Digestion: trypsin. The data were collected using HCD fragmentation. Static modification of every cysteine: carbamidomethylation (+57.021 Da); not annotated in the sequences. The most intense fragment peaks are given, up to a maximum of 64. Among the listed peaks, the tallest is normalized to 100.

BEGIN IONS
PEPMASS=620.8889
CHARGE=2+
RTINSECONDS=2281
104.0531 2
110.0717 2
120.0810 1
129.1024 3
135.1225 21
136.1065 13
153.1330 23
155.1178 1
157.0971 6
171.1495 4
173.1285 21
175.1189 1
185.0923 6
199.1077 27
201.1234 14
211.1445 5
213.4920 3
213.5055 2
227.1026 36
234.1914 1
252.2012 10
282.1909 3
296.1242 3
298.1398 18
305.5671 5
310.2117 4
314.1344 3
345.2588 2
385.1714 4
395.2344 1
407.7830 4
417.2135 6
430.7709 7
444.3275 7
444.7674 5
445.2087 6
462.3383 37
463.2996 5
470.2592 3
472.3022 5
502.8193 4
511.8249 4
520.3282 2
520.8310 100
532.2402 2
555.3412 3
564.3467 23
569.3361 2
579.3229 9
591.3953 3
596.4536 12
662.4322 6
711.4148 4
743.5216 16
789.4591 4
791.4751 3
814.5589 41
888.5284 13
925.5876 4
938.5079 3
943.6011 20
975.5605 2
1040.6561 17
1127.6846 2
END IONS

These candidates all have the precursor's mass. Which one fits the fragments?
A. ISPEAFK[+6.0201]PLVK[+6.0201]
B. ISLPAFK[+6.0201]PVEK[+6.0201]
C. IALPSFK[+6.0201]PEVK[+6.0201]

Candidate A. Matched fragment ions of the b and y series: 14 for A, 7 for B and 5 for C.

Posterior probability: 99%
Peak labels: 120.0810 is imm(F), 135.1225 is y1-H2O, 136.1065 is y1-NH3, 153.1330 is y1, 157.0971 is int(SP-CO), 173.1285 is a2, 185.0923 is int(SP), 199.1077 is int(PE-CO), 201.1234 is b2, 211.1445 is int(PL), 227.1026 is int(PE), 234.1914 is y2-H2O, 252.2012 is y2, 282.1909 is int(FK[+6.0201]), 296.1242 is int(SPE-H2O), 298.1398 is int(PEA), 310.2117 is int(PLV), 314.1344 is int(SPE), 345.2588 is int(K[+6.0201]PL), 385.1714 is int(SPEA), 407.7830 is y7++, 444.3275 is y4-H2O, 445.2087 is int(PEAF), 462.3383 is y4, 463.2996 is y8-H2O++, 472.3022 is y8++, 511.8249 is y9-H2O++, 520.8310 is y9++, 555.3412 is y10-H2O++, 564.3467 is y10++, 579.3229 is int(PEAFK[+6.0201]), 596.4536 is y5, 743.5216 is y6, 814.5589 is y7, 925.5876 is y8-H2O, 943.6011 is y8, 1040.6561 is y9, 1127.6846 is y10